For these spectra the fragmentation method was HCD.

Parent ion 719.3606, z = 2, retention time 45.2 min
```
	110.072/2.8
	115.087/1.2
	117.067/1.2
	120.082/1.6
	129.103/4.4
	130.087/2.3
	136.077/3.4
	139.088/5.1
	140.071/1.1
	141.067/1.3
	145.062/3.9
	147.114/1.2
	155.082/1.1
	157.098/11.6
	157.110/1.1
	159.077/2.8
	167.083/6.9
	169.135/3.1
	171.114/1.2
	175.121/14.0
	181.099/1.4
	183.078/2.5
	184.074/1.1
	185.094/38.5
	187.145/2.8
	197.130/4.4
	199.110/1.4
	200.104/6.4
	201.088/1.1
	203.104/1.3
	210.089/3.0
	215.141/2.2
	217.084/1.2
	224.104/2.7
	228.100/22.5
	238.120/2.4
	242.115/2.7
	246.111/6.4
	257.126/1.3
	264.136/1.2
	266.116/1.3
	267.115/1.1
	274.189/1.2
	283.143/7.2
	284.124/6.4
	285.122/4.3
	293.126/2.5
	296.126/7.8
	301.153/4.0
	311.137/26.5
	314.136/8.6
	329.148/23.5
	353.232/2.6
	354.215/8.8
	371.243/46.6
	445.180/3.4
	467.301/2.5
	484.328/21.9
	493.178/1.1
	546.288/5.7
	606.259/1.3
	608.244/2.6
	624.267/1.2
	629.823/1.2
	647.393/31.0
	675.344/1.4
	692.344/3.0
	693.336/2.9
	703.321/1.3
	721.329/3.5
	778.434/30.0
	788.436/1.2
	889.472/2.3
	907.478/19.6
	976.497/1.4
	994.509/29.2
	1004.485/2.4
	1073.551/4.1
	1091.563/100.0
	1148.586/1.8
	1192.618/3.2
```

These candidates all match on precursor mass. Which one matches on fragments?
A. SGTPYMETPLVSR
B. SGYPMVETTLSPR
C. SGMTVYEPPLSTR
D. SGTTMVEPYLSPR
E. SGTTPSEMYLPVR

(E)
Match counts for b and y ions: 4 for A, 2 for B, 2 for C, 6 for D and 13 for E.

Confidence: 0.99
Fragment annotation:
m/z 117.067: a2+
m/z 136.077: imm Y
m/z 141.067: internal GT-H2O
m/z 145.062: b2+
m/z 157.098: internal PS-CO
m/z 157.110: y1-H2O+
m/z 159.077: internal GT
m/z 167.083: internal PS-H2O
m/z 169.135: internal PV-CO
m/z 171.114: internal TP-CO
m/z 175.121: y1+
m/z 181.099: internal TP-H2O
m/z 185.094: internal PS
m/z 197.130: internal PV
m/z 199.110: internal TP
m/z 203.104: internal TT
m/z 217.084: internal SE
m/z 228.100: b3-H2O+
m/z 246.111: b3+
m/z 274.189: y2+
m/z 296.126: internal PSE-H2O
m/z 314.136: internal PSE
m/z 329.148: b4-H2O+
m/z 353.232: y3-H2O+
m/z 354.215: y3-NH3+
m/z 371.243: y3+
m/z 445.180: internal PSEM
m/z 467.301: y4-NH3+
m/z 484.328: y4+
m/z 546.288: y9++
m/z 608.244: internal PSEMY
m/z 647.393: y5+
m/z 721.329: internal PSEMYL
m/z 778.434: y6+
m/z 889.472: y7-H2O+
m/z 907.478: y7+
m/z 976.497: y8-H2O+
m/z 994.509: y8+
m/z 1073.551: y9-H2O+
m/z 1091.563: y9+
m/z 1192.618: y10+